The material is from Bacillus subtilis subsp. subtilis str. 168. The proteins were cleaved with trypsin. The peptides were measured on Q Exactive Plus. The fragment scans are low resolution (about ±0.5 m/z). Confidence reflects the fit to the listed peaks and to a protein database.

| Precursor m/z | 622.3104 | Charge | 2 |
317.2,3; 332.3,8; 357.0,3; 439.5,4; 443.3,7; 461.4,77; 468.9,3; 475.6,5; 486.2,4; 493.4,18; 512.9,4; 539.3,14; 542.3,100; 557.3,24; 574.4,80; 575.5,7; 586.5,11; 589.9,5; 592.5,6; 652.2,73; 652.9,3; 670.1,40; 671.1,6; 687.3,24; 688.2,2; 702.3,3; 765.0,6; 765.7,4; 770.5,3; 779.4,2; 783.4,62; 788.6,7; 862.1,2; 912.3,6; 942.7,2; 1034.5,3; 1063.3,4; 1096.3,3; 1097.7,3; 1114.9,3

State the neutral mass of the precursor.
M = (m/z − 1.00728) × 2 = 1242.606 Da.

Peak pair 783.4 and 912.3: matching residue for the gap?
A difference of 128.9 is observed; it matches glutamate (E), residue mass 129.0.

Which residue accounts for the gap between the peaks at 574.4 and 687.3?
Measured gap 112.9 versus residue mass 113.1: a match to leucine or isoleucine (L/I).

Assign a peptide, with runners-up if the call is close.
(pyro)-QESQTLIENAK, secure

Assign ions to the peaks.
y3+	332.3
y4+	461.4
y5+	574.4
y6+	687.3
y7+	788.6
b5+	557.3
b6+	670.1
b7+	783.4
b8+	912.3
b10+	1097.7
y4-H2O+	443.3
y7-H2O+	770.5
y9-H2O++	493.4
b5-H2O+	539.3
y5+ iso1	575.5
b6+ iso1	671.1
y6+ iso1	688.2